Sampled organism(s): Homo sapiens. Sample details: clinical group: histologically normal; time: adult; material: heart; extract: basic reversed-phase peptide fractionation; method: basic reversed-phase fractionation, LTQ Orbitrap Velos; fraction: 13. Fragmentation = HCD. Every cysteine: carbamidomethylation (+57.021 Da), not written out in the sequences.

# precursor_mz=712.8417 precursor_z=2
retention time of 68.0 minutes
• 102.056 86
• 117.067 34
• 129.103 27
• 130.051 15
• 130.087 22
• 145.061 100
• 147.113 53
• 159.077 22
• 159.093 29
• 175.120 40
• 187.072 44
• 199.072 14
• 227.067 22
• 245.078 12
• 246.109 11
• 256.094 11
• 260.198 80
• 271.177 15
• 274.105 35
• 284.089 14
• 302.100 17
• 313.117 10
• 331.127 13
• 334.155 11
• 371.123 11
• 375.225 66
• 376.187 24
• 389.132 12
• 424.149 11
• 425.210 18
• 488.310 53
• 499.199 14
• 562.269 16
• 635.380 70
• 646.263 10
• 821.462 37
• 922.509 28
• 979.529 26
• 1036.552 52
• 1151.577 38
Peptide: SGEDGGTWFLDLK
Probability: 0.99
Alternative assignments: nothing close
Theoretical neutral mass: 1423.6620 Da | Precursor mass error: +4.8 ppm | Matched intensity: 88% | Stretches of unproven order: S1-G2
What each peak is: imm. E (102.056) | a2+ (117.067) | y1-H2O+ (129.103) | y1-NH3+ (130.087) | b2+ (145.061) | y1+ (147.113) | internal-GT (159.077) | imm. W (159.093) | internal-GE (187.072) | internal-ED-H2O (227.067) | internal-ED (245.078) | a3+ (246.109) | b3-H2O+ (256.094) | y2+ (260.198) | b3+ (274.105) | internal-GED-H2O (284.089) | internal-GED (302.100) | internal-DGGT (331.127) | internal-WF (334.155) | b4-H2O+ (371.123) | y3+ (375.225) | internal-FLD (376.187) | b4+ (389.132) | y4+ (488.310) | internal-WFLD (562.269) | y5+ (635.380) | y6+ (821.462) | y7+ (922.509) | y8+ (979.529) | y9+ (1036.552) | y10+ (1151.577)